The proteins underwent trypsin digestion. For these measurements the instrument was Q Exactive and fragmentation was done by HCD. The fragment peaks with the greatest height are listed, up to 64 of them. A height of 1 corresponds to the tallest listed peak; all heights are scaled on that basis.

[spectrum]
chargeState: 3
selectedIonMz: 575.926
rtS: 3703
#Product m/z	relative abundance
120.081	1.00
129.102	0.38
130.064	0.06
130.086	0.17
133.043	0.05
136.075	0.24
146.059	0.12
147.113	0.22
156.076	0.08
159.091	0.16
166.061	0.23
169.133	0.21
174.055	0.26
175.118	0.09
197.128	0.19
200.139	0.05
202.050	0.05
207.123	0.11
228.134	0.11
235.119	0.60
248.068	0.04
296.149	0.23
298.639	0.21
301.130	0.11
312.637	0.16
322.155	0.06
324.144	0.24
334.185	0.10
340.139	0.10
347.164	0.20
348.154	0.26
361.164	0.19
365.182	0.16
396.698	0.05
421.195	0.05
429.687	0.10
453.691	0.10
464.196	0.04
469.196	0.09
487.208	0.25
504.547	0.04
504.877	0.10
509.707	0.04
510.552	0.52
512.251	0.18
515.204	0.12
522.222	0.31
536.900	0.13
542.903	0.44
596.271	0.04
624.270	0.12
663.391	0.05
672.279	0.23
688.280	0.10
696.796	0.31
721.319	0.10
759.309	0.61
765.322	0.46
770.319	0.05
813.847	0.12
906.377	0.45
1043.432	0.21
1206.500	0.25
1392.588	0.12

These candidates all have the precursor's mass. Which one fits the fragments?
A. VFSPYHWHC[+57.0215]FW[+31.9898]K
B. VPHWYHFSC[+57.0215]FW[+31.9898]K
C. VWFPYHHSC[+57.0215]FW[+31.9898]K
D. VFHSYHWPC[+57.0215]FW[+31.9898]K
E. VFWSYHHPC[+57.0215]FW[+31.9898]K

Final answer: B, VPHWYHFSC[+57.0215]FW[+31.9898]K.

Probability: 90%
Ions assigned: 147.113 (y1), 365.182 (y2), 512.251 (y3), 672.279 (y4), 759.309 (y5), 906.377 (y6), 453.691 (y6^2), 1043.432 (y7), 522.222 (y7^2), 1206.500 (y8), 1392.588 (y9), 696.796 (y9^2), 765.322 (y10^2), 510.552 (y10^3), 813.847 (y11^2), 542.903 (y11^3), 197.128 (b2), 334.185 (b3), 129.102 (y1-H2O), 130.086 (y1-NH3), 348.154 (y2-NH3), 688.280 (y9-NH3^2), 169.133 (a2), 207.123 (int PH-CO), 235.119 (int PH), 248.068 (int SC[+57.0215]), 296.149 (int HW-CO), 301.130 (int YH), 324.144 (int HW), 421.195 (int PHW), 487.208 (int HWY), 624.270 (int HWYH), 721.319 (int PHWYH), 120.081 (imm(F)), 133.043 (imm(C(cam))), 136.075 (imm(Y)), 159.091 (imm(W))